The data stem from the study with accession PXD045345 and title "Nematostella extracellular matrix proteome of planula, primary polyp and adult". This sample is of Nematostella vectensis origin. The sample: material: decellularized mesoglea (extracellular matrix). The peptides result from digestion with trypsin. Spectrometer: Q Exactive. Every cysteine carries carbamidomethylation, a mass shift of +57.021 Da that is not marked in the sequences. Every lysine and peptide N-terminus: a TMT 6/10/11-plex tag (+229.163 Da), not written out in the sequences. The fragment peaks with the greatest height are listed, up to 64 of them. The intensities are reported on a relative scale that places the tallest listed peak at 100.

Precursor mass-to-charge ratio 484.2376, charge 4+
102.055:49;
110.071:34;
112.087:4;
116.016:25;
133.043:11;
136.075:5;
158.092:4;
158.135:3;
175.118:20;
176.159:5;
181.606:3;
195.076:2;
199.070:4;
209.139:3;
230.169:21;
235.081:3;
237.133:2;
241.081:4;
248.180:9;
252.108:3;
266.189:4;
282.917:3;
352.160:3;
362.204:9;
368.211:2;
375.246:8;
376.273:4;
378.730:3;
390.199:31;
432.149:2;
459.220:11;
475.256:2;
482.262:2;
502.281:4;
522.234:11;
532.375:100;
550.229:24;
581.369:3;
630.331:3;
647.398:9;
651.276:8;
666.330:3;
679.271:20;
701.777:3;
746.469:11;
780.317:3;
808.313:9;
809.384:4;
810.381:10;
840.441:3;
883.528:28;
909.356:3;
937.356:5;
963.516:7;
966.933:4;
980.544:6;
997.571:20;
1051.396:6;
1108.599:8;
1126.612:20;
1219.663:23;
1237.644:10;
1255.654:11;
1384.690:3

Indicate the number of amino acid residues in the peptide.
Its length is 11 residues.

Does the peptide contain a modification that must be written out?
Nope.

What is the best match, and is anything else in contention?
CCEEENHVDKR
Estimated confidence: 0.99

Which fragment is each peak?
102.055,imm(E)
110.071,imm(H)
112.087,imm(R-NH3)
133.043,imm(C(cam))
158.092,y1-NH3
175.118,y1
209.139,int HV-CO
230.169,intact tag
237.133,int HV
252.108,int NH
352.160,int HVD
362.204,a1
390.199,b1
522.234,a2
532.375,y2
550.229,b2
647.398,y3
651.276,a3
679.271,b3
701.777,b9++
746.469,y4
780.317,a4
808.313,b4
883.528,y5
909.356,a5
937.356,b5
980.544,y6-NH3
997.571,y6
1051.396,b6
1108.599,y7-H2O
1126.612,y7
1237.644,y8-H2O
1255.654,y8
1384.690,y9